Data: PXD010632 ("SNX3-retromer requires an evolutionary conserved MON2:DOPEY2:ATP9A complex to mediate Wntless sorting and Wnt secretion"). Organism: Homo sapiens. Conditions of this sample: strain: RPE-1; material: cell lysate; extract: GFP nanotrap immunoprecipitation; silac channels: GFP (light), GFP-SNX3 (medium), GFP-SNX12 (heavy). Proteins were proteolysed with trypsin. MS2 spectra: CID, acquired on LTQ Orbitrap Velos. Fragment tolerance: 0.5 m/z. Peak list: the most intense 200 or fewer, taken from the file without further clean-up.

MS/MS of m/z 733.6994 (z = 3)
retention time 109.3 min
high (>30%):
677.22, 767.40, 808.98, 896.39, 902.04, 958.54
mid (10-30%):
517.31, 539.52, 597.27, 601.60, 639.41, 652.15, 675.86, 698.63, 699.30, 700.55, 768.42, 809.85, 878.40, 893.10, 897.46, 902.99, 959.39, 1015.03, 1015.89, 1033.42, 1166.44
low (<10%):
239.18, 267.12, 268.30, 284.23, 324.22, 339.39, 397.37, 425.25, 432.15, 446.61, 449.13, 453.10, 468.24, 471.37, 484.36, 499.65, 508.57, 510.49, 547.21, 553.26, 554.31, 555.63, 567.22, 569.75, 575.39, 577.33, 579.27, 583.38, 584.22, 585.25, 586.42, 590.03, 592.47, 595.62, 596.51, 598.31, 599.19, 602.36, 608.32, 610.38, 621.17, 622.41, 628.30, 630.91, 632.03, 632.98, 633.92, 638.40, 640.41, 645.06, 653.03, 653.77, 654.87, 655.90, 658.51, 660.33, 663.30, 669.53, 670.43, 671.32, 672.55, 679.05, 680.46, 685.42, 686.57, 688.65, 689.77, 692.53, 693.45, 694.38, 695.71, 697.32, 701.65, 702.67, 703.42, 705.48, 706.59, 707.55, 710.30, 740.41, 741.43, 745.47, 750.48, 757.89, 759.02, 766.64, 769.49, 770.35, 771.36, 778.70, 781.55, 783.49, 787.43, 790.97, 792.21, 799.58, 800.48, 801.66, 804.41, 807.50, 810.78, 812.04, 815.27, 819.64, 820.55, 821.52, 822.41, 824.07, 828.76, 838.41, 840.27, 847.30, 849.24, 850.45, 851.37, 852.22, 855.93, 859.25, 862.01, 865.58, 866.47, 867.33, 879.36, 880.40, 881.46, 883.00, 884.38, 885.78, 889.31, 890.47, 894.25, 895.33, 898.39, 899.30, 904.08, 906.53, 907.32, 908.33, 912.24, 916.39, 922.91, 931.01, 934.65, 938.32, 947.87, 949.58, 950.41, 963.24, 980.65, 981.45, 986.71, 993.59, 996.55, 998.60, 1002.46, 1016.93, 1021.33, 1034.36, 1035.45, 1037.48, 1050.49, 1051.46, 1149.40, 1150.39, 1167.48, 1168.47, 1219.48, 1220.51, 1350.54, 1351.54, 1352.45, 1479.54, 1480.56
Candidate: VAILWHEMWHEGLEEASR(+6.02) (confident, 99%)
Mods: a heavy SILAC label on R18; Molecular formula: C93[13C]6H145N27O28S; Intensity explained: 47%; Backbone bonds with an ion: 13 of 17; Protein: Serine/threonine-protein kinase mTOR (MTOR, P42345); Protein positions: 2019-2036; Organism: Homo sapiens; Observed mass: 2198.076 Da
Peak identities:
* 468.24 = y4
* 597.27 = y5
* 710.30 = y6
* 767.40 = y7
* 896.39 = y8
* 1033.42 = y9
* 517.31 = y9(2+)
* 1219.48 = y10
* 1350.54 = y11
* 675.86 = y11(2+)
* 1479.54 = y12
* 808.98 = y13(2+)
* 539.52 = y13(3+)
* 902.04 = y14(2+)
* 958.54 = y15(2+)
* 639.41 = y15(3+)
* 1015.03 = y16(2+)
* 677.22 = y16(3+)
* 284.23 = b3
* 583.38 = b5
* 1166.44 = b9
* 652.15 = b10(2+)
* 878.40 = y8-H2O
* 893.10 = y14-H2O(2+)
* 598.31 = y5 13C
* 768.42 = y7 13C
* 897.46 = y8 13C
* 1034.36 = y9 13C
* 1167.48 = b9 13C
* 1220.51 = y10 13C
* 1351.54 = y11 13C
* 1480.56 = y12 13C